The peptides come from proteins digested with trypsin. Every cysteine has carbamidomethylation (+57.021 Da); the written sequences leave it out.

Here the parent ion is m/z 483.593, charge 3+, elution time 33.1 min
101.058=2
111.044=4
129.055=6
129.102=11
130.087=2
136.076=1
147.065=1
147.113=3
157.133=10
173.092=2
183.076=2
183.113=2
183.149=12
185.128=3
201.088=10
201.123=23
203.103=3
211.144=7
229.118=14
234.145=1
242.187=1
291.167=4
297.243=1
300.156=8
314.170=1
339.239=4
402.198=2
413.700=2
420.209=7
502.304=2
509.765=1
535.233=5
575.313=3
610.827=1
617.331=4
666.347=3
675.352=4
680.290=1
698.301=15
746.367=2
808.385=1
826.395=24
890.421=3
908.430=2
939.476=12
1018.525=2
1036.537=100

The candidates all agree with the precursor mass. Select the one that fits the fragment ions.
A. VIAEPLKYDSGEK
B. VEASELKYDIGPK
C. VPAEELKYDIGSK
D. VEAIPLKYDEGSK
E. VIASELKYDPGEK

Which one? D, VEAIPLKYDEGSK. Counting the matched b and y ions gives 9 for A, 6 for B, 4 for C, 15 for D and 2 for E.

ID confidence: 99%
Peak labels:
  129.102 y1-H2O
  130.087 y1-NH3
  136.076 immonium Y
  147.113 y1
  157.133 int(AI-CO)
  173.092 int(EA-CO)
  183.076 int(EA-H2O)
  183.149 int(IP-CO)
  185.128 int(AI)
  201.088 int(EA)
  201.123 a2
  211.144 int(IP)
  229.118 b2
  234.145 y2
  242.187 int(LK)
  291.167 y3
  300.156 b3
  314.170 int(EAI)
  339.239 int(PLK)
  402.198 y4-H2O
  413.700 y7 2+
  420.209 y4
  502.304 int(PLKY)
  509.765 y9-H2O 2+
  535.233 y5
  575.313 y10 2+
  610.827 y11 2+
  617.331 int(PLKYD)
  666.347 y12-H2O 2+
  675.352 y12 2+
  680.290 y6-H2O
  698.301 y6
  808.385 y7-H2O
  826.395 y7
  939.476 y8
  1018.525 y9-H2O
  1036.537 y9